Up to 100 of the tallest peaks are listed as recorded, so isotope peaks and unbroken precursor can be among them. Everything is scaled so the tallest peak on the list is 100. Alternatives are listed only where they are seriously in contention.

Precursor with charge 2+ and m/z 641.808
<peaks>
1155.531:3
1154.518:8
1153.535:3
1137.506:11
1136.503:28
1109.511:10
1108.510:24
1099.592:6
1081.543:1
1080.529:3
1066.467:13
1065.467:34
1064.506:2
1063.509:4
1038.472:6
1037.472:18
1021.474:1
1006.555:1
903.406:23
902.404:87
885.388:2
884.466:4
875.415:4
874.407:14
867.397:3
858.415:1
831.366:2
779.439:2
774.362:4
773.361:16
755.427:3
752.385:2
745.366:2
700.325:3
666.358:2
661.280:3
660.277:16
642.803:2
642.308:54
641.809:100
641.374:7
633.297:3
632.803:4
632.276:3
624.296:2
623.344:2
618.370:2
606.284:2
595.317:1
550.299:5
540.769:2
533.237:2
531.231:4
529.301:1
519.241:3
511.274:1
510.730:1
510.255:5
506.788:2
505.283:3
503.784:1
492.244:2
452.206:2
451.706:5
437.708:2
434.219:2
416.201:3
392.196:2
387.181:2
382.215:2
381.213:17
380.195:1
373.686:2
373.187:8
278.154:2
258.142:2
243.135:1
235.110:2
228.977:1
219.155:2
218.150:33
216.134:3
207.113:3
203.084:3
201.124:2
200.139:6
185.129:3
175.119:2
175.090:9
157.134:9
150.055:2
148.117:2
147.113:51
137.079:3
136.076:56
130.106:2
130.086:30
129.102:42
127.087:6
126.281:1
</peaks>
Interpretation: AMGRDEIEYAK, near certain, 99%
Mods: none; Monoisotopic mass: 1281.6023 Da; Intensity explained: 85%; Bonds covered: 8 of 10; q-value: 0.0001; Order not fixed by the main ion series: G3-D5
Marked peaks: 129.10 = y1-H2O, 130.09 = y1-NH3, 130.11 = y1-H2O isotope, 136.08 = immonium Y, 137.08 = immonium Y isotope, 147.11 = y1, 148.12 = y1 isotope, 175.09 = a2, 200.14 = y2-H2O, 201.12 = y2-NH3, 203.08 = b2, 207.11 = internal-YA-CO, 218.15 = y2, 219.16 = y2 isotope, 235.11 = internal-YA, 243.14 = internal-EI, 381.21 = y3, 382.22 = y3 isotope, 387.18 = b7 2+, 451.71 = b8 2+, 452.21 = b8 2+ isotope, 492.24 = y4-H2O, 510.26 = y4, 531.23 = b5, 533.24 = b9 2+, 540.77 = y9 2+, 606.28 = y10 2+, 623.34 = y5, 632.80 = precursor-H2O 2+, 641.81 = precursor 2+, 642.31 = precursor 2+ isotope, 660.28 = b6, 661.28 = b6 isotope, 745.37 = a7, 752.39 = y6, 773.36 = b7, 774.36 = b7 isotope, 874.41 = a8, 875.42 = a8 isotope, 902.40 = b8, 903.41 = b8 isotope, 1037.47 = a9, 1038.47 = a9 isotope, 1063.51 = y9-NH3, 1064.51 = y9-NH3 isotope, 1065.47 = b9, 1066.47 = b9 isotope, 1080.53 = y9, 1108.51 = a10, 1109.51 = a10 isotope, 1136.50 = b10, 1137.51 = b10 isotope
Probable co-eluting peptide: AISKEHILNMK/2 at m/z 642.36, with 185.13 = b2, 278.15 = y2, 392.20 = y3, 505.28 = y4, 529.30 = b5, 666.36 = b6, 755.43 = y6, 779.44 = b7, 884.47 = y7, 1099.59 = y9

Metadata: The sample: organism: Metallosphaera javensis; material: whole cells; treatment: none (host monoculture). Enzymatic digestion was performed using trypsin. Instrument = Orbitrap Exploris 480; fragmentation = HCD.